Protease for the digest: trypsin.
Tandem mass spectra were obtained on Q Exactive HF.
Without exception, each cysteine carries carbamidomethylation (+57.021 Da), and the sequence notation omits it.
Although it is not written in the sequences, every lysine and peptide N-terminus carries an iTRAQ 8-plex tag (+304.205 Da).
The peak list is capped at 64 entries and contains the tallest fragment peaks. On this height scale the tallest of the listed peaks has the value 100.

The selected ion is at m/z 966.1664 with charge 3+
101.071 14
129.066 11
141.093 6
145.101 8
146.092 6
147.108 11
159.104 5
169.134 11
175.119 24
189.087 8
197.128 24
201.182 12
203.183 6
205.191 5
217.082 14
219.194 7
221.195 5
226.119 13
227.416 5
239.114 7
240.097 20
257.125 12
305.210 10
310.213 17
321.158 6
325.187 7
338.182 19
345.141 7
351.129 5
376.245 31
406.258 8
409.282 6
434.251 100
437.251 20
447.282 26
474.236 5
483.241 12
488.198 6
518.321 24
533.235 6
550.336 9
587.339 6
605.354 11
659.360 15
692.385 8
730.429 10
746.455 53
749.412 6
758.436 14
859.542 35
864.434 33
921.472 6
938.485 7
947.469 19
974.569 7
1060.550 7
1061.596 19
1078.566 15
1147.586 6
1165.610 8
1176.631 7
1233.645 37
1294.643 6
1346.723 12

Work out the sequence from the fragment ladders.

The precursor is at m/z 966.1664, its charge is 3+, and its neutral mass is 2895.477 Da.

We read the y series from the C-terminus, starting from water plus a proton (19.018):
y1 175.119: +156.101 = R
y2 338.182: +163.063 = Y
y3 437.251: +99.069 = V
y4 550.336: +113.085 = L/I
y6 746.455: +196.119 = a gap (could be P + V, in either order)
y7 859.542: +113.087 = L/I
y8 974.569: +115.027 = D
y9 1061.596: +87.027 = S
y10 1176.631: +115.035 = D
y11 1233.645: +57.014 = G
y12 1346.723: +113.078 = L/I
Subtracting the last y ion from MH+: 1549.76 = residues left unassigned

b ladder (N-terminus first), start = proton (1.007):
b1 376.245: +375.238 = A with the terminal +304.21
b2 447.282: +71.037 = A
b3 518.321: +71.039 = A
b4 605.354: +87.033 = S
b5 692.385: +87.031 = S
b6 749.412: +57.027 = G
b7 864.434: +115.022 = D
b9 1078.566: +214.132 = a gap (could be L/I + T, in either order)
b10 1165.610: +87.044 = S
b11 1294.643: +129.033 = E

Joining the ladders at b 1294.643 and y 1346.723: 256.13 = maybe Q + Q

These steps get as far as AAASSGD[gap 214.132]SE[gap 256.13]LGDSDL[gap 196.119]LVYR, leaving the gaps open. Leu and Ile weigh the same, so both are written L.

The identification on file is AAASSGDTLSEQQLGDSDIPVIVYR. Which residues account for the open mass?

214.132 = TL (calculated 214.132)
256.13 = QQ (calculated 256.117)
196.119 = PV (calculated 196.121)
Peptide mass: 2895.477 Da (calculated).

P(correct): 0.99
Ions assigned: [(101.071, "imm Q"), (169.134, "PV-CO internal"), (175.119, "y1"), (189.087, "DT-CO internal"), (197.128, "PV internal"), (217.082, "DT internal"), (257.125, "QQ internal"), (305.210, "cleaved tag"), (310.213, "IPV internal"), (321.158, "y2-NH3"), (338.182, "y2"), (345.141, "SEQ internal"), (376.245, "b1"), (409.282, "PVIV internal"), (437.251, "y3"), (447.282, "b2"), (518.321, "b3"), (550.336, "y4"), (587.339, "b4-H2O"), (605.354, "b4"), (692.385, "b5"), (746.455, "y6"), (749.412, "b6"), (859.542, "y7"), (864.434, "b7"), (947.469, "b8-H2O"), (974.569, "y8"), (1060.550, "b9-H2O"), (1061.596, "y9"), (1078.566, "b9"), (1147.586, "b10-H2O"), (1165.610, "b10"), (1176.631, "y10"), (1233.645, "y11"), (1294.643, "b11"), (1346.723, "y12")]